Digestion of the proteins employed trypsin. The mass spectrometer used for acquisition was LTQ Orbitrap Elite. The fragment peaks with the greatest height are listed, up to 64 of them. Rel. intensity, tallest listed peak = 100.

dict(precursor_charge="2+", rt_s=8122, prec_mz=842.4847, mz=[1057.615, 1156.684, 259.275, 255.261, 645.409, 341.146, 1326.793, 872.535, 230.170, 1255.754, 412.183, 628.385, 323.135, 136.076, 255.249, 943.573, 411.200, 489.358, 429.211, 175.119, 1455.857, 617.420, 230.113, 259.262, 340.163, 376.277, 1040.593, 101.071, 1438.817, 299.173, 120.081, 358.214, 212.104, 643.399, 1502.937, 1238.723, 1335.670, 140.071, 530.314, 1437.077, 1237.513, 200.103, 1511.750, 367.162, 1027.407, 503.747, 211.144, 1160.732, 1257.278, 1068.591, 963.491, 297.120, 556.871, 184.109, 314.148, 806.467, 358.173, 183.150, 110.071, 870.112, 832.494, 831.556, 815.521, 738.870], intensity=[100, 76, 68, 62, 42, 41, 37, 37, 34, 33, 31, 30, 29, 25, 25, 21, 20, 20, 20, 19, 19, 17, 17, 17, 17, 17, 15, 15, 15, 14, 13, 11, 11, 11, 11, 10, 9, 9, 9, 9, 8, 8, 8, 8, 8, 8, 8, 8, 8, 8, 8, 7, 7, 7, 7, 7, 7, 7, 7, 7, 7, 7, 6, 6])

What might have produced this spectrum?
QTQAVVNAGAVPLFLR
Chance of being right: 99%
Lower-ranked matches: none found

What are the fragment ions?
a1 = 101.071 | imm(F) = 120.081 | y1 = 175.119 | internal PL-CO = 183.150 | internal QA = 200.103 | internal PL = 211.144 | b2-H2O = 212.104 | b2 = 230.113 | internal QAV = 299.173 | internal NAGA = 314.148 | b3-H2O = 340.163 | b3-NH3 = 341.146 | b3 = 358.173 | internal PLF = 358.214 | b4-H2O = 411.200 | b4-NH3 = 412.183 | b4 = 429.211 | y12^2+ = 628.385 | y5 = 645.409 | y7 = 815.521 | y8 = 872.535 | y9 = 943.573 | y10-NH3 = 1040.593 | y10 = 1057.615 | y11 = 1156.684 | y12-NH3 = 1238.723 | y12 = 1255.754 | y13 = 1326.793

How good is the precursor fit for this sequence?
Referenced to the computed m/z of 842.4807, the error is +4.8 ppm.